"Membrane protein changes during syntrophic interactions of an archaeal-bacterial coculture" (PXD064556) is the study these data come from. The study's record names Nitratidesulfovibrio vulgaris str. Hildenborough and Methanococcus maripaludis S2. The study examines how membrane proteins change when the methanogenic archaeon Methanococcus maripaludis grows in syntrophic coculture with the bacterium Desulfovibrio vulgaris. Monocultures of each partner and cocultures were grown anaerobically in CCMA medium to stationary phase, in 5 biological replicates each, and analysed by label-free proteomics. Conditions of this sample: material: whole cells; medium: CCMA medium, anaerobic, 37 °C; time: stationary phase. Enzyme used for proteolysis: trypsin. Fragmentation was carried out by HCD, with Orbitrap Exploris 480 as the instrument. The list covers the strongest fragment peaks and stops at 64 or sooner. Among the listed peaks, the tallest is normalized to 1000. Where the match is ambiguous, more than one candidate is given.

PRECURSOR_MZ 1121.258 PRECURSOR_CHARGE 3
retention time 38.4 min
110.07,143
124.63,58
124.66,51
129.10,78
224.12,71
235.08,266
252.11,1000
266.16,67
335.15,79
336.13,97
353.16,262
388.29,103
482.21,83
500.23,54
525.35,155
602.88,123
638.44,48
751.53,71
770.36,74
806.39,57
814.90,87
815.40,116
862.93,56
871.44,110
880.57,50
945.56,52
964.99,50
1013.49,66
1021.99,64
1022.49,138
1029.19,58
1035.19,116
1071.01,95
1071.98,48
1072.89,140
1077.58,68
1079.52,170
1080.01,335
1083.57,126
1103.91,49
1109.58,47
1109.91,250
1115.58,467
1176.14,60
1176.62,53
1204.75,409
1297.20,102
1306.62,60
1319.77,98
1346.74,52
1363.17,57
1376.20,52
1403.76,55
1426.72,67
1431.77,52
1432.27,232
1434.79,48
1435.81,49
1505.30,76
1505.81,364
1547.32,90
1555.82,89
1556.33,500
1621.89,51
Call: NHTFGNVLERPFSEIWDDPNIELLHKLK
Chance of being right: 0.99
Molecular formula: C154H233N41O44; Monoisotopic mass: 3360.7255 Da; Matched intensity: 59%; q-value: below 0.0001; From protein: Pre-heme d1 synthase (DVU_0857, Q72DS2); Residues: 316-343; Species: Nitratidesulfovibrio vulgaris
Peak assignments: 388.29 -> y3+, 525.35 -> y4+, 638.44 -> y5+, 751.53 -> y6+, 880.57 -> y7+, 1204.75 -> y10+, 602.88 -> y10++, 1319.77 -> y11+, 1434.79 -> y12+, 1431.77 -> y24++, 1505.30 -> y25++, 1555.82 -> y26++, 252.11 -> b2+, 353.16 -> b3+, 500.23 -> b4+, 770.36 -> b7+, 814.90 -> b14++, 871.44 -> b15++, 1021.99 -> b17++, 129.10 -> y1-H2O+, 1547.32 -> y26-NH3++, 235.08 -> b2-NH3+, 335.15 -> b3-H2O+, 336.13 -> b3-NH3+, 482.21 -> b4-H2O+, 806.39 -> b14-NH3++, 862.93 -> b15-NH3++, 1013.49 -> b17-NH3++, 224.12 -> a2+, 1115.58 -> p-NH3+++, 266.16 -> HK internal, 110.07 -> immonium H, 815.40 -> b14++ M+1, 1022.49 -> b17++ M+1, 1435.81 -> y12+ M+1